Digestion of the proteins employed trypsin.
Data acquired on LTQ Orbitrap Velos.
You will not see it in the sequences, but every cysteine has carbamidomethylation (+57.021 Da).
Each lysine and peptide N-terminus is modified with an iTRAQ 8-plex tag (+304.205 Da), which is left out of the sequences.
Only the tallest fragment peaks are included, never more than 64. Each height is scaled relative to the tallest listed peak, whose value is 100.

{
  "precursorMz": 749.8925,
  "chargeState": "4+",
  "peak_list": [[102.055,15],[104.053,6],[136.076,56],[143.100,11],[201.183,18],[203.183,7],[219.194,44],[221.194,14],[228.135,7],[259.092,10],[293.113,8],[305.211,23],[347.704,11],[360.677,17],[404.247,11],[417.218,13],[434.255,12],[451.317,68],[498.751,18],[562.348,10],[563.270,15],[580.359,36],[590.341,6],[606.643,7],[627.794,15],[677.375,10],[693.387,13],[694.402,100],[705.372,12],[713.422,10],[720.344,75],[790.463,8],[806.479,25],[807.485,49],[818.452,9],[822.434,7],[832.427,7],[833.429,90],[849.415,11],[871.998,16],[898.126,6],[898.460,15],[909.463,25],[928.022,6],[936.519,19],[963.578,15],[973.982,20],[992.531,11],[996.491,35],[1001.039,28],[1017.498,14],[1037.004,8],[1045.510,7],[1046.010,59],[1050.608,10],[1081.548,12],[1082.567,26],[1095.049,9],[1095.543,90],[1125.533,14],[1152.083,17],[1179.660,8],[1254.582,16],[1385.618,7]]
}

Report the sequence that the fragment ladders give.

The precursor's neutral mass is 2995.541 Da, given m/z 749.8925 and charge 4+.

y ladder as read from the C-terminus, with water plus a proton (19.018) as the base:
y1 451.317: +432.299 = K(+304.21)
y2 580.359: +129.042 = E
y3 694.402: +114.043 = N
y4 807.485: +113.083 = L/I
y 963.578: +156.093 = a gap, perhaps R, or G + V
y 1050.608: +87.030 = S
y 1179.660: +129.052 = E
Step from the final y ion to the whole peptide (MH+): 1816.89 = a stretch that the mass alone does not identify

From the N-terminus, the b series, with one proton (1.007) as its origin:
b1 434.255: +433.248 = E with the terminal +304.21
b 720.344: +286.089 = a stretch that the mass alone does not identify
b 833.429: +113.085 = L/I
b 996.491: +163.062 = Y
b 1125.533: +129.042 = E
b 1254.582: +129.049 = E
b 1385.618: +131.036 = M

b 1385.618 plus y 1179.660 differs from the neutral mass plus two protons by 432.28 = K(+304.21)

Putting the steps together: E[286.089]LYEEMKES[156.093]LNEK. This is not a full sequence. Each L may be isoleucine.

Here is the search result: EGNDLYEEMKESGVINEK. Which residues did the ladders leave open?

GND weighs 286.091, for the gap of 286.089.
GV weighs 156.090, for the gap of 156.093.
Its calculated mass is 2995.558 Da, and the precursor gives 2995.541.

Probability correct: 99%
Marked peaks:
102.055: imm(E)
104.053: imm(M)
136.076: imm(Y)
228.135: internal IN
259.092: internal EE
293.113: internal YE
305.211: tag ion
347.704: y3^2
404.247: y4^2
434.255: b1
451.317: y1
562.348: y2-18
580.359: y2
677.375: y3-17
693.387: internal EMK
694.402: y3
720.344: b4
790.463: y4-17
806.479: y9^2
807.485: y4
822.434: internal EEMK
833.429: b5
871.998: y10^2
909.463: b10^2
936.519: y11^2
963.578: y6
973.982: b11^2
992.531: y12-17^2
996.491: b6
1001.039: y12^2
1017.498: b12^2
1037.004: b13-18^2
1046.010: b13^2
1050.608: y7
1082.567: y13^2
1095.543: b14^2
1125.533: b7
1152.083: b15^2
1179.660: y8
1254.582: b8
1385.618: b9